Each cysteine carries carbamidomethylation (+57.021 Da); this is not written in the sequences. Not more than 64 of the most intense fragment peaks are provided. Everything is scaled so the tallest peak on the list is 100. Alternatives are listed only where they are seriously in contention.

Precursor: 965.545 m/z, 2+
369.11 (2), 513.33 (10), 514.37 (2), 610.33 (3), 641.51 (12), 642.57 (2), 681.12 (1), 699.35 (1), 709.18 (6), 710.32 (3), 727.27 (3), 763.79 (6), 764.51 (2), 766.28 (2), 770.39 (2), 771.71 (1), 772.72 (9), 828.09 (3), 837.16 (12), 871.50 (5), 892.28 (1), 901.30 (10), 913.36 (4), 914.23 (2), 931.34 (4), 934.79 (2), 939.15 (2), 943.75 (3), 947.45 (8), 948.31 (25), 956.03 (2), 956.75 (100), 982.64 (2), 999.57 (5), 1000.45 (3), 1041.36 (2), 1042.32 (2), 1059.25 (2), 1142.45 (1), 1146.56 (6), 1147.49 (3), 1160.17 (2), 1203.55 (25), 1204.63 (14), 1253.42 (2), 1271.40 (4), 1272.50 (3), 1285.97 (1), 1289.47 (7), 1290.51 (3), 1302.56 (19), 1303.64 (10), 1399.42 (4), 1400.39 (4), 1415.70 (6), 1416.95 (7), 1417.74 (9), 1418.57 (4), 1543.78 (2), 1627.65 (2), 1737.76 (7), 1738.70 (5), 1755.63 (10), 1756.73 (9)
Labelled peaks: 513.33 y4; 641.51 y5; 770.39 y6; 871.50 y7; 999.57 y8; 1146.56 y9; 1203.55 y10; 1302.56 y11; 1415.70 y12; 772.72 y13 2+; 837.16 y14 2+; 901.30 y15 2+; 727.27 b6; 931.34 b8; 1289.47 b11; 1417.74 b12; 1755.63 b15; 369.11 b3-H2O; 610.33 b5-H2O; 766.28 b7-H2O; 913.36 b8-H2O; 1041.36 b9-H2O; 1042.32 b9-NH3; 1142.45 b10-H2O; 1271.40 b11-H2O; 1737.76 b15-H2O; 956.75 parent-H2O 2+; 514.37 y4 M+1; 642.57 y5 M+1; 1000.45 y8 M+1; 1147.49 y9 M+1; 1204.63 y10 M+1; 1290.51 b11 M+1; 1303.64 y11 M+1; 1418.57 b12 M+1; 1756.73 b15 M+1
Candidate sequences:
1) EKEQIVGFQTEKPLKR | 99%
Modifications: none; Calculated mass: 1929.0684 Da; Taxon: Trichococcus patagoniensis; Observed mass: 1929.075 Da

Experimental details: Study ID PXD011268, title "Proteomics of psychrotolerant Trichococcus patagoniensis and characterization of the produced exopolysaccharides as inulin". organism=Trichococcus patagoniensis. The study examines cold adaptation in the psychrotolerant bacterium Trichococcus patagoniensis, which grows best at 30 °C but can grow below 0 °C and produces exopolysaccharide in the cold. Proteomes of cells grown at 0 °C and 30 °C were compared in quadruplicate cultures. Each sample was split into 4 gel slices, and the exopolysaccharide was characterised. Sample details: strain: DSM 18806T; material: cells; treatment: growth at 30 °C; extract: French press lysate, in-gel tryptic digest; fraction: gel slice a. Cleavage enzyme: trypsin. Setup: LTQ Orbitrap, CID. Low-resolution MS/MS; allow 0.5 m/z on fragment masses.